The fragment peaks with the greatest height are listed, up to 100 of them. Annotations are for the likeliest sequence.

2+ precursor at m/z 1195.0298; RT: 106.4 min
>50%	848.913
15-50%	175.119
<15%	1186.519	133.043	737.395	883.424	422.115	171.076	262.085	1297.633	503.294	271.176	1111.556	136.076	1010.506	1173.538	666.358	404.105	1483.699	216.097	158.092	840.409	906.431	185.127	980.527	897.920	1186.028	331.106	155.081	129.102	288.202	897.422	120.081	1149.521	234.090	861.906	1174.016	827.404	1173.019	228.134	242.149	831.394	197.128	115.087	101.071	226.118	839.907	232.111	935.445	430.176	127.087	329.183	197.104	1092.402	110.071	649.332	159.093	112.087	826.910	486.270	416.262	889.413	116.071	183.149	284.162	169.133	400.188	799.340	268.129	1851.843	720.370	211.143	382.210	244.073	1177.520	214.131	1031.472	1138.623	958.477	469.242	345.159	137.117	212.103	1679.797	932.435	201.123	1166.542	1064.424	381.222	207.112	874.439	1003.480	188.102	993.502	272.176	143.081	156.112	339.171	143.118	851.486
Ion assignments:
175.119 → y1 +R
288.202 → y2 +L
416.262 → y3 +Q
503.294 → y4 +S
666.358 → y5 +Y
737.395 → y6 +A
1010.506 → y8 +C[Carbamidomethyl]I
1111.556 → y9 +T
1297.633 → y10 +W
1483.699 → y12 +GE
848.913 → y14²⁺ +GR
906.431 → y15²⁺ +N[Deamidated]
262.085 → b2 +C[Carbamidomethyl]T
422.115 → b3 +C[Carbamidomethyl]
158.092 → y1-NH3
271.176 → y2-NH3
486.270 → y4-NH3
720.370 → y6-NH3
1679.797 → y14-NH3
839.907 → y14-H2O²⁺
897.422 → y15-H2O²⁺
897.920 → y15-NH3²⁺
1851.843 → y16-NH3
244.073 → b2-H2O
404.105 → b3-H2O
133.043 → a1
234.090 → a2
1186.028 → p-H2O²⁺
1186.519 → p-NH3²⁺
185.127 → int. IA
188.102 → int. SQ-CO
214.131 → int. GR
216.097 → int. SQ
242.149 → int. QL
329.183 → int. SQL
345.159 → int. C[Carbamidomethyl]IA
101.071 → imm(Q)
112.087 → imm(R-NH3)
136.076 → imm(Y)
159.093 → imm(W)
840.409 → y14-H2O²⁺ iso1
Likeliest peptide: C[Carbamidomethyl]TC[Carbamidomethyl]VGN[Deamidated]GRGEWTC[Carbamidomethyl]IAYSQLR (confidence 0.99)
Molecular formula: C98H153N31O33S3; Mass error: +1.7 ppm; Share of listed intensity explained: 65%; Bonds covered: 14 of 19; From protein: Fibronectin (FN1, P02751); Residues: 496-515; Order not shown by the fragments: C1-T2, V4-G5, G7-R8, G9-E10, C13-I14

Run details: The sample is from Homo sapiens. Conditions of this sample: material: breast tumour tissue (FFPE) spiked with super-SILAC mix. Proteolysis: trypsin. Fragmentation = HCD.